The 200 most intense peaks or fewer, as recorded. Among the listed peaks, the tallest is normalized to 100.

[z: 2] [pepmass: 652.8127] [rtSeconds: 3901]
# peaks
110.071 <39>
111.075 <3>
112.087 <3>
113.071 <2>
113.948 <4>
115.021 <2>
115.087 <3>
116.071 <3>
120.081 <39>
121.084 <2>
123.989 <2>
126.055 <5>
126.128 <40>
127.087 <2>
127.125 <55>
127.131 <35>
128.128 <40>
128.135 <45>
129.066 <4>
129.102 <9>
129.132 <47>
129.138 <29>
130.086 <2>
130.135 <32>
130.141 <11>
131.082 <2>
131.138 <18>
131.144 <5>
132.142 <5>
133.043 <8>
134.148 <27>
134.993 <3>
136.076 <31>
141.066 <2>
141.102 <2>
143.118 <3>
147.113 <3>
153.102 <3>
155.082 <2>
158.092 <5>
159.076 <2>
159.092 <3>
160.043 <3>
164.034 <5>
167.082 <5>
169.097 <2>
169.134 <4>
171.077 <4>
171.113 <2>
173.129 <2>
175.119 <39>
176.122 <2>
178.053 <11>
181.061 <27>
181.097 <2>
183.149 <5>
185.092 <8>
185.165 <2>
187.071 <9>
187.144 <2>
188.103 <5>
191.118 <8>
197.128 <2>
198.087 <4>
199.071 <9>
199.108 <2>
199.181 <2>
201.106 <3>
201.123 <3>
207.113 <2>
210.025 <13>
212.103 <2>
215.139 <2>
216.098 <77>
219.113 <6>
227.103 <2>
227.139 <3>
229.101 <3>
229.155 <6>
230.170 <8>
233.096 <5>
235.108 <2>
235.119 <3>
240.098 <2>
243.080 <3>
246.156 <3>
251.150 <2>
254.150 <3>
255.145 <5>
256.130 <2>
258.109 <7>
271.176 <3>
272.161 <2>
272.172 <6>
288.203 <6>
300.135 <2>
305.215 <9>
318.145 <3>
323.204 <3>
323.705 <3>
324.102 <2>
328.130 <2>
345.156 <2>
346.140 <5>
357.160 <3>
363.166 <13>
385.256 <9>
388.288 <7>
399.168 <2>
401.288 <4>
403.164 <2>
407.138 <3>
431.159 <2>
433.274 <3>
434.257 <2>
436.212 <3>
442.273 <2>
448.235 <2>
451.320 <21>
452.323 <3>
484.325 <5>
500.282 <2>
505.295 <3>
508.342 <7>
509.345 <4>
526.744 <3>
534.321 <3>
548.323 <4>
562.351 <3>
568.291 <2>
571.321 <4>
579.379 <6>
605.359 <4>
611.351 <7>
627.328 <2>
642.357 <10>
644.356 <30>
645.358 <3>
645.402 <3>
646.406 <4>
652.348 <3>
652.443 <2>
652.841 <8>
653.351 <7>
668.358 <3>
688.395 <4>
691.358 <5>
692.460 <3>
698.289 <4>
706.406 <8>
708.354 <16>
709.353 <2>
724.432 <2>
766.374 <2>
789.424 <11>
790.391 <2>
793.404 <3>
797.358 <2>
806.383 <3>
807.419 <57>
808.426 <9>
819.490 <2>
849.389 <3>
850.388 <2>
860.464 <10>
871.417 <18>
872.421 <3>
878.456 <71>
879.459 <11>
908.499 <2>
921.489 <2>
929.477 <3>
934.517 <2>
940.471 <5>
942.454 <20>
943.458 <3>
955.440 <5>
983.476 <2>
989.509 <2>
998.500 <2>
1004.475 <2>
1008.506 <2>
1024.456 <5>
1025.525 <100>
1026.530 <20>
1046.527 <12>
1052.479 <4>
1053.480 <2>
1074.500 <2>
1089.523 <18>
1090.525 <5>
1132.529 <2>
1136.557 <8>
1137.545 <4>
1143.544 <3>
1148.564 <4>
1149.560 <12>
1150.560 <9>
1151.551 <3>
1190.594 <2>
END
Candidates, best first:
1) SQFAYC(cam)M(ox)LIR, very high
Modified residues: carbamidomethylation on C6 and oxidation on M7 | Theoretical neutral mass: 1303.6053 Da | Precursor mass error: +4.2 ppm | Explained intensity: 39% | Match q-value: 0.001 | Organism: Mus musculus | Neutral mass: 1303.611 Da
Fragment matches: 112.087 is imm(R-NH3), 120.081 is imm(F), 121.084 is imm(F) isotope, 133.043 is imm(C(cam)), 136.076 is imm(Y), 158.092 is y1-NH3, 175.119 is y1, 176.122 is y1 isotope, 188.103 is a2, 198.087 is b2-H2O, 199.071 is b2-NH3, 216.098 is b2, 271.176 is y2-NH3, 288.203 is y2, 345.156 is b3-H2O, 346.140 is b3-NH3, 363.166 is b3, 401.288 is y3, 436.212 is y6++, 484.325 is y4-CH4SO, 548.323 is y4, 644.356 is y5-CH4SO, 645.358 is y5-CH4SO isotope, 708.354 is y5, 709.353 is y5 isotope, 807.419 is y6-CH4SO, 808.426 is y6-CH4SO isotope, 871.417 is y6, 872.421 is y6 isotope, 878.456 is y7-CH4SO, 879.459 is y7-CH4SO isotope, 942.454 is y7, 943.458 is y7 isotope, 1025.525 is y8-CH4SO, 1026.530 is y8-CH4SO isotope, 1089.523 is y8, 1090.525 is y8 isotope
Further peaks fit a co-eluting peptide: EMGEAFAADIPR, 2+, precursor 653.81. Ions: 272.172 is y2, 385.256 is y3, 500.282 is y4, 571.321 is y5, 642.357 is y6, 789.424 is y7, 860.464 is y8, 989.509 is y9, 1046.527 is y10

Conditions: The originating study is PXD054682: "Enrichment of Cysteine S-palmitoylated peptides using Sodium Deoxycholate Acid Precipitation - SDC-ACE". Species in the dataset: Acyrthosiphon pisum and Mus musculus. Recorded for this sample: material: tissue membrane protein fraction (pooled TMT mix of six tissues); tmt channels: kidney, heart, brain, liver, brown adipose tissue, white adipose tissue (2 replicates each), tissue mixture; extract: SDC-ACE enriched de-palmitoylated peptides; method: TMTpro labelling, high pH RP fractionation, Orbitrap Exploris 480, HCD; fraction: high pH fraction 03. Proteins were subjected to digestion with trypsin. Fragmentation technique: HCD.